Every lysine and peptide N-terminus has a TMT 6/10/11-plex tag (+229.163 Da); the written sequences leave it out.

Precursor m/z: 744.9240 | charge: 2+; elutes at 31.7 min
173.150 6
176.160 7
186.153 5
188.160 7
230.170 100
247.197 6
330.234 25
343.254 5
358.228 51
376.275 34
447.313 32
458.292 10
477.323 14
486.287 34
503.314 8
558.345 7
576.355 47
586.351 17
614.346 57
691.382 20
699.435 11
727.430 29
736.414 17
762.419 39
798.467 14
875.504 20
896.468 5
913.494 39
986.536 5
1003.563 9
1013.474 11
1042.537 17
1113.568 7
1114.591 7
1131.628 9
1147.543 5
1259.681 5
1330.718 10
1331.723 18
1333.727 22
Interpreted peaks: y1 +K at 376.275 | y3 +AE at 576.355 | y4 +D at 691.382 | y5 +A at 762.419 | y6 +L at 875.504 | y7 +Q at 1003.563 | y8 +Q at 1131.628 | b1 +Q at 358.228 | b2 +Q at 486.287 | b3 +Q at 614.346 | b4 +L at 727.430 | b5 +A at 798.467 | b6 +D at 913.494 | b8 +AE at 1113.568 | y3-H2O at 558.345 | y7-NH3 at 986.536 | y8-NH3 at 1114.591 | b6-NH3 at 896.468 | a1 at 330.234 | a2 at 458.292 | a3 at 586.351 | a4 at 699.435 | precursor-NH3 2+ at 736.414 | whole tag at 230.170
Best match: QQQLADAEK
Probability correct: 0.75
Other candidates: n/a

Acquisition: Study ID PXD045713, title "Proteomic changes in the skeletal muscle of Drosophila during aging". Species: Drosophila melanogaster. Sample details: run type: fraction series; strain: w1118; material: thorax (skeletal muscle), male; mixed conditions: age 1 week and 8 weeks; fraction: 1. The proteins underwent trypsin digestion. Setup: Orbitrap Fusion, HCD.